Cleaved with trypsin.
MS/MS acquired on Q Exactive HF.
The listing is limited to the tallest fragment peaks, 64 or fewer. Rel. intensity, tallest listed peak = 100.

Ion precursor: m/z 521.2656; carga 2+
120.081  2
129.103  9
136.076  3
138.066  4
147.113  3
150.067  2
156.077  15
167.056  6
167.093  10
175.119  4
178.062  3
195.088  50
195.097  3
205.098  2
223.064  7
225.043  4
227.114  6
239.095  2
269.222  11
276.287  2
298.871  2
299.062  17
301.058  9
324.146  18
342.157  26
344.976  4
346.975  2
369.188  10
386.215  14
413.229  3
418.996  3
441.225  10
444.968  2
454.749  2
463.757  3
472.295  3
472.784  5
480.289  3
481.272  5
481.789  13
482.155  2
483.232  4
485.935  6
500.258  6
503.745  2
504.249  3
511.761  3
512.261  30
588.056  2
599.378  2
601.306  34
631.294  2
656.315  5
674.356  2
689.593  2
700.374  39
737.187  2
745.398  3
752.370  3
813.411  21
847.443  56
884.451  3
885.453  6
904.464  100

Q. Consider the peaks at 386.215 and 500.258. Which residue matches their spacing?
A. The two peaks differ by 114.043; this matches asparagine (N), residue mass 114.043.

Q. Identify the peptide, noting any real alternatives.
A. HGFVTNPGGR
Conf.: 0.99
Alternative assignments: -

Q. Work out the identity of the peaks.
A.
  120.081 imm. F
  167.093 a2
  175.119 y1
  195.088 b2
  205.098 GF internal
  324.146 b3-H2O
  342.157 b3
  369.188 y4-NH3
  386.215 y4
  413.229 a4
  441.225 b4
  483.232 y5-NH3
  500.258 y5
  512.261 parent-H2O^2
  601.306 y6
  656.315 b6
  700.374 y7
  847.443 y8
  904.464 y9

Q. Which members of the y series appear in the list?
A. y1, y4, y5, y6, y7, y8 and y9.

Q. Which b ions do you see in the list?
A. b2, b3, b4 and b6.